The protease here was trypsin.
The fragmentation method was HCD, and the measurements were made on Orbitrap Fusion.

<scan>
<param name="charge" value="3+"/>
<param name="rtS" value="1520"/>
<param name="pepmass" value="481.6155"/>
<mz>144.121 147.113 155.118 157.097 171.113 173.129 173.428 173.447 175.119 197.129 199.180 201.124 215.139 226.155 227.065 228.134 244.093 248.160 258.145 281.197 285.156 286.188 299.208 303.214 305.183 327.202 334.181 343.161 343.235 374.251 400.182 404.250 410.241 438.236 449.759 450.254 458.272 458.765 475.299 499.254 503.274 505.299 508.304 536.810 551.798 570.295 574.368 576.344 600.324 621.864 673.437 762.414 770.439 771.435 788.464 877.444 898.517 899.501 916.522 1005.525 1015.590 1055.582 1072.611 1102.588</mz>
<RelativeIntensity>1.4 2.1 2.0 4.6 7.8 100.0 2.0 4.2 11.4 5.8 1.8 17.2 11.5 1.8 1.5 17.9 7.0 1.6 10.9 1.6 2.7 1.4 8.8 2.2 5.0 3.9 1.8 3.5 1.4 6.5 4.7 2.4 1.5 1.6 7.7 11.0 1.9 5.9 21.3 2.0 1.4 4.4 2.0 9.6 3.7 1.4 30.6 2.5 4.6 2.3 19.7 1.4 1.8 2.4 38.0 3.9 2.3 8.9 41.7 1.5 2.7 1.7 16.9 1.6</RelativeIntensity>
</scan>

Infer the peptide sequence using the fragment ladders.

The precursor at m/z 481.6155 with charge 3+ has a neutral mass of 1441.825 Da.

From a start of water plus a proton (19.018), the y ions read from the C-terminal end:
y1 175.119: +156.101 = R
y2 303.214: +128.095 = K
y3 374.251: +71.037 = A
y4 475.299: +101.048 = T
y5 574.368: +99.069 = V
y6 673.437: +99.069 = V
y7 788.464: +115.027 = D
y8 916.522: +128.058 = Q
y9 1015.590: +99.068 = V
y10 1072.611: +57.021 = G
Intact peptide (MH+) less the final y ion: 370.22 = an unresolved gap

Reading from the N-terminal end, the b series starts at a proton (1.007):
b2 201.124: +200.117 = possibly L/I + S, or T + V (order not shown)
b3 258.145: +57.021 = G

b 258.145 plus y 1072.611 differs from the neutral mass plus two protons by 113.08 = L/I

Putting the steps together: {200.117}GLGVQDVVTAKR. This is not a full sequence. Mass does not tell L from I, so L stands for either.

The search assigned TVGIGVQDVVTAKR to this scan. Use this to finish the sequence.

200.117 Da is TV, whose residues add up to 200.116.
Peptide mass: 1441.825 Da (calculated).

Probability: 99%
Matched peaks: {"173.129": "a_2", "916.522": "y_8", "788.464": "y_7", "574.368": "y_5", "475.299": "y_4", "673.437": "y_6", "228.134": "int(VQ)", "201.124": "b_2", "1072.611": "y_10", "175.119": "y_1", "450.254": "y_8-NH3++", "258.145": "b_3", "536.810": "y_10++", "899.501": "y_8-NH3", "171.113": "int(GI)", "449.759": "y_8-H2O++", "244.093": "int(QD)", "374.251": "y_3", "458.765": "y_8++", "400.182": "int(GVQD)", "157.097": "int(VG)", "327.202": "int(VGIG)", "343.161": "int(VQD)", "285.156": "int(GVQ)", "1015.590": "y_9", "771.435": "y_7-NH3", "621.864": "y_12++", "898.517": "y_8-H2O", "303.214": "y_2", "508.304": "y_9++", "458.272": "y_4-NH3", "1055.582": "y_10-NH3", "410.241": "b_5-H2O", "286.188": "y_2-NH3"}
Probable second peptide in the scan: ELPPKDWATVGTK, charge 3, m/z 481.26; its peaks: y_1 147.113, y_2 248.160, y_3 305.183, y_4 404.250, y_5 505.299, y_7 762.414, y_8 877.444, y_10 1102.588